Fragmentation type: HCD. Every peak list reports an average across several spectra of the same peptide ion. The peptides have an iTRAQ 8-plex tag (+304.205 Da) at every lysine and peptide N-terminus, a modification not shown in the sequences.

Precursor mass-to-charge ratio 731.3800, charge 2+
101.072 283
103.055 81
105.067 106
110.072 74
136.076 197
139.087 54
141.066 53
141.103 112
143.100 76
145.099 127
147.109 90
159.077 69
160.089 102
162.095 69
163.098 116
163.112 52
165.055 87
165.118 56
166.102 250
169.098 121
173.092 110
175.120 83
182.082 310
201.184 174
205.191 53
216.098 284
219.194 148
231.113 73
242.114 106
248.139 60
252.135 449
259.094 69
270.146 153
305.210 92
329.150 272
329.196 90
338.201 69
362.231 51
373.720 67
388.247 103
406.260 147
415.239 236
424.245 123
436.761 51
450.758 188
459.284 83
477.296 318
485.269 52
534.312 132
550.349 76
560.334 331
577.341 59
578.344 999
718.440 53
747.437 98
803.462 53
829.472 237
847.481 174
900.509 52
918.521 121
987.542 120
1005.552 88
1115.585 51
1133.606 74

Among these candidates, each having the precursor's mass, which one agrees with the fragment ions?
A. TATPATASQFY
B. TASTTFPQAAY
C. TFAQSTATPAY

(A)
Looking at matched b and y ions, we get 9 for A, 3 for B and 2 for C.

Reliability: high
Assignments: y1+ = 182.082; y2+ = 329.150; b1+ = 406.260; b2+ = 477.296; b3+ = 578.344; b6+ = 847.481; b7+ = 918.521; b8+ = 1005.552; b9+ = 1133.606; b2-H2O+ = 459.284; b3-H2O+ = 560.334; b6-H2O+ = 829.472; b7-H2O+ = 900.509; b8-H2O+ = 987.542; b9-H2O+ = 1115.585; a3+ = 550.349; int AS-H2O = 141.066; int PA-CO = 141.103; int AT-CO = 145.099; int AS = 159.077; int PA = 169.098; int AT = 173.092; int SQ = 216.098; int ATP-H2O = 252.135; int ATP = 270.146; imm. Q = 101.072; imm. Y = 136.076; intact tag = 305.210